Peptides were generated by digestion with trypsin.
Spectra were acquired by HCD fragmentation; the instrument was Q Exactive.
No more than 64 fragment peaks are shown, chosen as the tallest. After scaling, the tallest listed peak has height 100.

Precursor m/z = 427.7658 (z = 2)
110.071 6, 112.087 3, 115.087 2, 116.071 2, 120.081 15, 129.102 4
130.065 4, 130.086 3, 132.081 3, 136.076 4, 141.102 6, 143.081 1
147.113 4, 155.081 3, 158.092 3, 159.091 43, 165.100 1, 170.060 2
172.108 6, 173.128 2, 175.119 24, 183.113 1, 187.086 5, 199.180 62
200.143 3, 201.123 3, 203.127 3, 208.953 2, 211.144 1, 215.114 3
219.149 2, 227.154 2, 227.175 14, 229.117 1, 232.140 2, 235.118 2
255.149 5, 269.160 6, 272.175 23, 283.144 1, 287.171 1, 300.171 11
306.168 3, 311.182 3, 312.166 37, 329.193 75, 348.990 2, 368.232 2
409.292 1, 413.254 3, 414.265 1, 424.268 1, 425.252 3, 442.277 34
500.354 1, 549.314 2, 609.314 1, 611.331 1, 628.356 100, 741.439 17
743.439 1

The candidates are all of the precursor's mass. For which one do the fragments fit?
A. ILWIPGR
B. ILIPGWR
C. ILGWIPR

Select A (ILWIPGR). Compare the matched b and y ions: 8 for A, 4 for B and 5 for C.

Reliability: firm
Peaks accounted for:
112.087 → imm R-17
155.081 → internal PG
158.092 → y1-17
159.091 → imm W
175.119 → y1
199.180 → a2
211.144 → internal IP
215.114 → y2-17
227.175 → b2
232.140 → y2
272.175 → internal LW-28
300.171 → internal LW
306.168 → y5-17^2
311.182 → y3-18
312.166 → y3-17
329.193 → y3
413.254 → b3
424.268 → y4-18
425.252 → y4-17
442.277 → y4
611.331 → y5-17
628.356 → y5
741.439 → y6